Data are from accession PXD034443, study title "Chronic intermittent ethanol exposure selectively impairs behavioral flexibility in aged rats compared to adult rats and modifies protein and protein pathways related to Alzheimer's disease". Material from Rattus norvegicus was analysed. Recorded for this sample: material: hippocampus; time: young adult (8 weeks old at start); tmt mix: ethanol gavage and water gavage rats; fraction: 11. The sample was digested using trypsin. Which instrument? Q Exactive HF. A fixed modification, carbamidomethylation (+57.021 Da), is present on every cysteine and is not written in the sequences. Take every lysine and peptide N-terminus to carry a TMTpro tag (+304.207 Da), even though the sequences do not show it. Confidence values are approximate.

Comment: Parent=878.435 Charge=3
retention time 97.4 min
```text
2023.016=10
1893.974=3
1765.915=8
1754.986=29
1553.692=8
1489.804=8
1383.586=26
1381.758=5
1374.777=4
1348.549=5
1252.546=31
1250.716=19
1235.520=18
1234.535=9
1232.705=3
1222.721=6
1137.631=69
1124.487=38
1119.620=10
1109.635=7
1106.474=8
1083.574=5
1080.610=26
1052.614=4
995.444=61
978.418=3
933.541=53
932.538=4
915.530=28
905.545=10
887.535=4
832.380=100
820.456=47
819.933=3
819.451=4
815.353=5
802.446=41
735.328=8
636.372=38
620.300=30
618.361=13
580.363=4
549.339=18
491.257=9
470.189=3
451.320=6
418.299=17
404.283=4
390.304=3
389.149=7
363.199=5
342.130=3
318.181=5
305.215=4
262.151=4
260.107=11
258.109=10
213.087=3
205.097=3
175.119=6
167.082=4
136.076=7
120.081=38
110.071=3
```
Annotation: y1 +R at 175.119; y2 +S at 262.151; y3 +T at 363.199; y4 +Q at 491.257; y5 +E at 620.300; y6 +D at 735.328; y7 +P at 832.380; y8 +Y at 995.444; y9 +E at 1124.487; y10 +Q at 1252.546; y11 +M at 1383.586; y13 +GL at 1553.692; b1 +I at 418.299; b2 +M at 549.339; b3 +S at 636.372; b5 +PS at 820.456; b6 +L at 933.541; b7 +F at 1080.610; b8 +G at 1137.631; b9 +L at 1250.716; b10 +M at 1381.758; y7-NH3 at 815.353; y8-NH3 at 978.418; y9-H2O at 1106.474; y10-H2O at 1234.535; y10-NH3 at 1235.520; b3-H2O at 618.361; b5-H2O at 802.446; b6-H2O at 915.530; b8-H2O at 1119.620; b9-H2O at 1232.705; a1 at 390.304; a6 at 905.545; a7 at 1052.614; a8 at 1109.635; a9 at 1222.721; internal-FG at 205.097; internal-PD at 213.087; internal-QE at 258.109; internal-MQ at 260.107; internal-LFG at 318.181; internal-PDE at 342.130; internal-MQE at 389.149; internal-PDEQ at 470.189; Imm-F at 120.081; Imm-Y at 136.076; tag ion at 305.215
Leading candidate: IMSPSLFGLMQEYPDEQTSR
Probability: 0.99
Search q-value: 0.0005; From protein: Ras/Rap GTPase-activating protein SynGAP (Syngap1, Q9QUH6); Residues: 602-621; Species: Rattus norvegicus; Observed mass: 2632.283 Da